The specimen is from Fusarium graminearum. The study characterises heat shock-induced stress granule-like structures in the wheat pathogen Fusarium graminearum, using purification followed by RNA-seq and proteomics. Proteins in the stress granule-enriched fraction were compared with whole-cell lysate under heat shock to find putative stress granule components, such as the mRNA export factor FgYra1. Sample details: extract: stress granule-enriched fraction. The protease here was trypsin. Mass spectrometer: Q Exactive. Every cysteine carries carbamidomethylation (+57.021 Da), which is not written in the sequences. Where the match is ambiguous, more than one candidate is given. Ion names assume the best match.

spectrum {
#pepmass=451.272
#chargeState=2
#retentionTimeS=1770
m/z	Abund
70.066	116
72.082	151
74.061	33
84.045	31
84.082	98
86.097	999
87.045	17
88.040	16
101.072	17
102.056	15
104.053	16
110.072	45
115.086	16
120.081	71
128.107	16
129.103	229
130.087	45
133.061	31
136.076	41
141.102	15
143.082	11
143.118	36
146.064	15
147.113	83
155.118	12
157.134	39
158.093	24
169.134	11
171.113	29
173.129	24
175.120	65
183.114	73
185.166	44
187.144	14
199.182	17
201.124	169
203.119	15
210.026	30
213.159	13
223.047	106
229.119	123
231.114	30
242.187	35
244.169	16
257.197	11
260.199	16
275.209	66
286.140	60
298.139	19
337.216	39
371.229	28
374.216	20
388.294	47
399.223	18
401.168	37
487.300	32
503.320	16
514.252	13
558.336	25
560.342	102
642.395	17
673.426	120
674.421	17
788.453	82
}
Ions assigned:
- 84.082: Imm-K-NH3
- 86.097: Imm-L/I
- 88.040: Imm-D
- 129.103: y1-H2O
- 130.087: y1-NH3
- 143.118: int LG-CO
- 147.113: y1
- 171.113: int LG
- 201.124: a2
- 229.119: b2
- 242.187: int IK
- 257.197: y2-H2O
- 275.209: y2
- 286.140: int DLG
- 337.216: y6²⁺
- 371.229: a4
- 388.294: y3
- 399.223: b4
- 401.168: int DLGD
- 503.320: y4
- 514.252: b5
- 560.342: y5
- 673.426: y6
- 788.453: y7
Best hit: LDLGDIKK (0.99)
Calculated mass: 900.5280 Da | Share of listed intensity explained: 65% | Bonds covered: 7 of 7 | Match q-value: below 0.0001 | Source protein: N-acetyltransferase domain-containing protein (FUG_LOCUS34986, A0A2H3FF89) | Residues: 159-166 | Taxon: Gibberella zeae | Neutral mass: 900.529 Da